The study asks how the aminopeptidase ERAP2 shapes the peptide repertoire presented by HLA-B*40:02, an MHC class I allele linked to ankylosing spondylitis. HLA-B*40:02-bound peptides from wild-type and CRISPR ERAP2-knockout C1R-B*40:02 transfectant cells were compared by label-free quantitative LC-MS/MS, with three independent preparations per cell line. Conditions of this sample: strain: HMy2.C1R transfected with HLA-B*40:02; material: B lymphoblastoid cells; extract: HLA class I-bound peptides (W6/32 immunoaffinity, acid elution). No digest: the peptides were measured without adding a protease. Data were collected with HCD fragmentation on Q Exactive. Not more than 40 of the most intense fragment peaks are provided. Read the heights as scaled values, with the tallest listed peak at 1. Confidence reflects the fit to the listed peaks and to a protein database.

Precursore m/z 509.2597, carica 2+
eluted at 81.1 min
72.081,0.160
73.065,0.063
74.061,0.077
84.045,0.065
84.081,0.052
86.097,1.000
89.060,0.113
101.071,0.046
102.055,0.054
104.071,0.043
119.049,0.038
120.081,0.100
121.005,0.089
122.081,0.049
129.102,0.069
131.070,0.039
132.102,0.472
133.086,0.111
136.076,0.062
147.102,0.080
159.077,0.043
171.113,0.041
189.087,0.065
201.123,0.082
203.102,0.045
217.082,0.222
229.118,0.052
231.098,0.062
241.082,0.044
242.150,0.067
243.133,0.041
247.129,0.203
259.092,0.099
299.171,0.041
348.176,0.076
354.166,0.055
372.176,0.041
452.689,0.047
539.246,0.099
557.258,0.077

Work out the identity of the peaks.
132.102 y1+ +L
247.129 y2+ +D
348.176 y3+ +T
259.092 b2+ +EE
372.176 b3+ +I
557.258 b5+ +QG
229.118 y2-H2O+
241.082 b2-H2O+
354.166 b3-H2O+
539.246 b5-H2O+
102.055 a1+
231.098 a2+
171.113 GL internal
189.087 TD-CO internal
217.082 TD internal
242.150 IQ internal
243.133 EI internal
299.171 IQG internal
74.061 imm T
84.045 imm E-H2O
86.097 imm L/I
101.071 imm Q

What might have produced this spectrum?
EEIQGLTDL (firm)

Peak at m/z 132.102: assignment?
m/z 132.102, ion y1+, the last residue (L), charge 1+.

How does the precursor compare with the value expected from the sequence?
The error is +2.2 ppm relative to the theoretical m/z of 509.2586.

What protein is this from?
Centriolin (CNTRL, Q7Z7A1), residues 927 to 935.